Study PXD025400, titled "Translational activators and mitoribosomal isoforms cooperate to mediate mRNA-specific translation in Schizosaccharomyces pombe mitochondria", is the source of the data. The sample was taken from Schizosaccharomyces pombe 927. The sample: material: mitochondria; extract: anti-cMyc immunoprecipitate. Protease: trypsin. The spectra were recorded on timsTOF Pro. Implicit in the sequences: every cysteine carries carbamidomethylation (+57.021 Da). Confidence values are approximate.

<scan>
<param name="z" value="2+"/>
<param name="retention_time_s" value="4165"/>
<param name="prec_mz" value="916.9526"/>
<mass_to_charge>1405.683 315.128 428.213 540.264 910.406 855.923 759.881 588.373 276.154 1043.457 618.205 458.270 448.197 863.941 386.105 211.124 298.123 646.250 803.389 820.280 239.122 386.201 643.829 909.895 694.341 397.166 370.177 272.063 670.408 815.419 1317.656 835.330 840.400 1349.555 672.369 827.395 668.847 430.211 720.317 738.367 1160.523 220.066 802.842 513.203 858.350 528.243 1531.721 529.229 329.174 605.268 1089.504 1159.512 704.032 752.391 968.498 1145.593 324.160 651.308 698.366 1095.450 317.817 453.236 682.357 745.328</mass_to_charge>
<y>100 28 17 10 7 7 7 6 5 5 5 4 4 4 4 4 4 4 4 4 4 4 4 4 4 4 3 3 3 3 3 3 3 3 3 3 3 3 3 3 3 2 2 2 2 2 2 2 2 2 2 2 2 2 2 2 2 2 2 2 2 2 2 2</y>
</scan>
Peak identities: 540.264: y4 | 1405.683: y12 | 759.881: y13++ +L | 315.128: b3 +NAE | 428.213: b4 +L | 694.341: y12-H2O++ | 720.317: b7-NH3
ID: NAELPPDSDIIQTEYK, 0.60; alternatively something unlisted, 0.40